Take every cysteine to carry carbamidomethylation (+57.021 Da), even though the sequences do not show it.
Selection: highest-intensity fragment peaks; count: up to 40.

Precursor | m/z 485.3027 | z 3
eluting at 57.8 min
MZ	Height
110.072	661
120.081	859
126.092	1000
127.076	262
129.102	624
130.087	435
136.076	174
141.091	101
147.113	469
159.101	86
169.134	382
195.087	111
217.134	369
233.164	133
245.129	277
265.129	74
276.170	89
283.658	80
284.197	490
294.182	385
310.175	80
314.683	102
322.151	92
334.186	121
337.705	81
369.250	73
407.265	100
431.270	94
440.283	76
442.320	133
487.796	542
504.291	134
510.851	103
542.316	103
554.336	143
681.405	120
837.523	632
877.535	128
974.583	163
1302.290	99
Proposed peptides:
- (+42.01)-LKPVHGLIFLFK (99%)
PTMs: acetylation on the N-terminus
Explained intensity: 59%
Bond coverage: 8 of 11
Species: Homo sapiens
Measured neutral mass: 1452.886 Da
Peak identities:
| m/z | ion |
|---|---|
| 147.113 | y1 +K |
| 294.182 | y2 +F |
| 407.265 | y3 +L |
| 554.336 | y4 +F |
| 837.523 | y7 +GLI |
| 974.583 | y8 +H |
| 487.796 | y8^2+ |
| 284.197 | b2 +(+42.01)-LK |
| 337.705 | b6^2+ |
| 129.102 | y1-H2O |
| 130.087 | y1-NH3 |
| 276.170 | y2-H2O |
| 195.087 | int. HG |
| 334.186 | int. PVH |
| 504.291 | int. PVHGL |
| 110.072 | imm H |
| 120.081 | imm F |

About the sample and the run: Taxonomy: Homo sapiens. The digesting enzyme was trypsin. Fragmentation was carried out by HCD.